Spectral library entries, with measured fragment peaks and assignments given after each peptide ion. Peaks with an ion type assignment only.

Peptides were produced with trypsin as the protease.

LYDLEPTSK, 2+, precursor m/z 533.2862
136.08|100 Y immonium
181.10|9 int. PT-H2O
199.11|17 int. PT
216.13|19 y2-H2O
234.15|42 y2
249.16|56 a2
279.10|15 int. YD
335.19|22 y3
392.18|14 b3
432.25|58 y4
543.28|23 y5-H2O
561.29|23 y5
674.36|20 y6
771.39|7 y7-H2O
789.39|37 y7
952.47|16 y8
Est. probability: 0.90